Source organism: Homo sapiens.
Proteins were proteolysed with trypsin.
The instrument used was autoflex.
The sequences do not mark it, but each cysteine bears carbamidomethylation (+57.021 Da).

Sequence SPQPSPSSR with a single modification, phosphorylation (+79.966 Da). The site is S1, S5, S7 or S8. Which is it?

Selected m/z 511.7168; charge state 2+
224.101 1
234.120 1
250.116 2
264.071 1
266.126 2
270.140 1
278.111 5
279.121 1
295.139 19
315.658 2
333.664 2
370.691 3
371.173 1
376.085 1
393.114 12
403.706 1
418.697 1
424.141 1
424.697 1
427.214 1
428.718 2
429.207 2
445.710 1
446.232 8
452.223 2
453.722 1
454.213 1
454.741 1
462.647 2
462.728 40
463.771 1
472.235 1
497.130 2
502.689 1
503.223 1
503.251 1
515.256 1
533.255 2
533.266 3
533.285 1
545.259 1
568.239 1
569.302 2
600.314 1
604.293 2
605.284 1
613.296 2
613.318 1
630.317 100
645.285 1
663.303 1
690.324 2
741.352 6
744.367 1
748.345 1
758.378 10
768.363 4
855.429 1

The observation of b3 at 393.114, y6 at 630.317 and y7 at 758.378 is consistent with S1 and inconsistent with S5. Agreement with b3 at 393.114, y6 at 630.317 and y7 at 758.378 is found for S1 but not for S7. When tested against b3 at 393.114, y6 at 630.317 and y7 at 758.378, the placement at S1 holds and the placement at S8 does not. Modified at S1: S[Phospho]PQPSPSSR.

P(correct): 99%
Peak identities: 446.232: y4 | 533.266: y5 | 630.317: y6 | 315.658: y6 2+ | 758.378: y7 | 855.429: y8 | 393.114: b3 | 429.207: y4-NH3 | 515.256: y5-H2O | 613.296: y6-NH3 | 741.352: y7-NH3 | 370.691: y7-H2O 2+ | 371.173: y7-NH3 2+ | 295.139: b3-H3PO4 | 376.085: b3-NH3 | 663.303: b7-H3PO4 | 462.728: p-H3PO4 2+